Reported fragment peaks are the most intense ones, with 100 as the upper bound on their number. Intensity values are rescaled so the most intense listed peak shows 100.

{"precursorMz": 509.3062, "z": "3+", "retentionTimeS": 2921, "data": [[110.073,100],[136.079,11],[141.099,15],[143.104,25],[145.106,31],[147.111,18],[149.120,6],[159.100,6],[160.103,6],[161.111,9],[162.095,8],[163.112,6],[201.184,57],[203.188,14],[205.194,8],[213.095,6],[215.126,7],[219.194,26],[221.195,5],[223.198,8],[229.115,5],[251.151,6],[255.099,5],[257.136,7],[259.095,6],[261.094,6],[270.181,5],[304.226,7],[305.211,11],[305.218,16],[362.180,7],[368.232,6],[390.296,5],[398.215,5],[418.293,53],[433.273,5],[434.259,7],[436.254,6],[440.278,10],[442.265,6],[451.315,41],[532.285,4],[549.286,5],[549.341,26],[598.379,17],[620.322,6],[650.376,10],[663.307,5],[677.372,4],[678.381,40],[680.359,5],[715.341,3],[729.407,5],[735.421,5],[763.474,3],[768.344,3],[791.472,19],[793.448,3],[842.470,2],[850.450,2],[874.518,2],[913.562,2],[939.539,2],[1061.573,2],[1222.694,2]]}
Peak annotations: {"Imm-H": 110.073, "LH internal": 251.151, "intact tag": 305.211, "y3 2+": 368.232, "a1": 390.296, "b1": 418.293, "y1": 451.315, "b2": 549.341, "y2": 598.379, "a3": 650.376, "b3": 678.381, "a4": 763.474, "b4": 791.472}
Likeliest peptide: [iTRAQ8plex]-LMELHFK[iTRAQ8plex] - confident, 99%
Calculated monoisotopic mass: 1524.8948 Da
Share of listed intensity explained: 44%
Cleavages seen: 6 of 6
Protein: Beta-catenin-like protein 1 (CTNNBL1, Q8WYA6)
Protein positions: 441-447
Species: Homo sapiens
Precursor neutral mass: 1524.897 Da
Residues whose order the peaks leave open: none

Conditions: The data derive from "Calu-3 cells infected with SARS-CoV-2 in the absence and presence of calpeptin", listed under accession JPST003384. The specimen is from Homo sapiens. Sample conditions: strain: Calu-3; material: cells. Protease: trypsin. Instrument: TripleTOF 5600.